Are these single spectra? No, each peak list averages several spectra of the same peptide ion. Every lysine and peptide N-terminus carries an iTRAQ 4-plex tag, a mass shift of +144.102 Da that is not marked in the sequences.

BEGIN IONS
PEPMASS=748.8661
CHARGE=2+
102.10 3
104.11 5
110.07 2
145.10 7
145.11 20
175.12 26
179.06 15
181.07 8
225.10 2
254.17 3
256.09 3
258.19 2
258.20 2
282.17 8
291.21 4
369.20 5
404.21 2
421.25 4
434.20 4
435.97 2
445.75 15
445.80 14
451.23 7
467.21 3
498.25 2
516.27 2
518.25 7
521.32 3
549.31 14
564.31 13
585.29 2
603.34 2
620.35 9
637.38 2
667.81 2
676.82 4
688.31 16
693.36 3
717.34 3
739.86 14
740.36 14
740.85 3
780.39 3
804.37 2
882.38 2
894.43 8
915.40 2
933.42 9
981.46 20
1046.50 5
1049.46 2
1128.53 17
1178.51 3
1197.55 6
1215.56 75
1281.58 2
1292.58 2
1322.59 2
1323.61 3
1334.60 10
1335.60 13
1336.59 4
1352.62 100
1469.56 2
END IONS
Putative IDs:
* HSFSNSEIFER (prob. 99%)
Modified residues: only the fixed ones
Calculated monoisotopic mass: 1495.7177 Da
Order not fixed by the main ion series: F9-E10
Fragment matches: 1215.56 = y10; 175.12 = y1; 145.11 = tag ion; 981.46 = y8; 1128.53 = y9; 740.36 = precursor-17^2; 739.86 = precursor-18^2; 564.31 = y4; 933.42 = b7; 894.43 = y7; 282.17 = b1; 451.23 = y3; 1197.55 = y10-18; 1046.50 = b8; 369.20 = b2; 434.20 = y3-17; 467.21 = b7^2; 740.85 = precursor-17^2 M+1; 254.17 = a1; 780.39 = y6; 717.34 = b5; 498.25 = b3-18; 804.37 = b6; 915.40 = b7-18; 516.27 = b3; 585.29 = b4-18; 110.07 = immonium H

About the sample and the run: Sample: Plasmodium falciparum. Peptide fragmentation: HCD.